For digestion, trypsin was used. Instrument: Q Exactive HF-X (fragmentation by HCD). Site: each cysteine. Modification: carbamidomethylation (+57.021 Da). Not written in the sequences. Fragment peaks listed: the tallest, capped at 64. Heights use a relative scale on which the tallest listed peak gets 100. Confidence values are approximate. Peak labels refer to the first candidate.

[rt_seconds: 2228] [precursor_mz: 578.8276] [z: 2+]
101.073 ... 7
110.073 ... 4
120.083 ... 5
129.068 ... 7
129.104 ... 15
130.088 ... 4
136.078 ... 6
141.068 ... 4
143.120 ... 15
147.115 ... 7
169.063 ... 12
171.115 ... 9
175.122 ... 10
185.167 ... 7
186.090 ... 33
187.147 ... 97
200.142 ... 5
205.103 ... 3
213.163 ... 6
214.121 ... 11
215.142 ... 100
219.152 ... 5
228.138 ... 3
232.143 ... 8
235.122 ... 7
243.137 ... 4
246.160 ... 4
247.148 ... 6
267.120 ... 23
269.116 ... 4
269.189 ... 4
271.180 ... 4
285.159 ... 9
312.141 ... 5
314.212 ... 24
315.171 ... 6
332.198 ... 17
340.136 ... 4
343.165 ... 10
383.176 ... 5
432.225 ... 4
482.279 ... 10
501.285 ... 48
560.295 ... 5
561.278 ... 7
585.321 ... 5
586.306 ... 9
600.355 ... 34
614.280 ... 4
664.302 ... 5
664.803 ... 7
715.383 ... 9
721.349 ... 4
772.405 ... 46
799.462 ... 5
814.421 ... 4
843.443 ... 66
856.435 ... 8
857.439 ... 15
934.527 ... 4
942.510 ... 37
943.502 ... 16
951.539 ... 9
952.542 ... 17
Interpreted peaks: y1 = 175.12, y2 = 232.14, y5 = 501.29, y6 = 600.36, y7 = 715.38, y8 = 772.41, y9 = 843.44, y10 = 942.51, b2 = 215.14, b3 = 314.21, a2 = 187.15, AG-CO internal = 101.07, AG internal = 129.07, VA-CO internal = 143.12, VA internal = 171.12, LV-CO internal = 185.17, LV internal = 213.16, VAG internal = 228.14, VAGD internal = 343.17
Candidates, best first:
- TLVAGDVPATGR - 0.99
PTMs: none | Precursor mass error: +13.7 ppm | Share of listed intensity explained: 61% | Cleavages seen: 8 of 11 | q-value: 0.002 | Protein: DNA-directed RNA polymerase subunit beta' (rpoC, A0AAW9JXY1) | Residues: 1114-1125 | Organism: Carnobacterium maltaromaticum | Neutral mass: 1155.641 Da | Order not shown by the fragments: T1-L2, P8-T10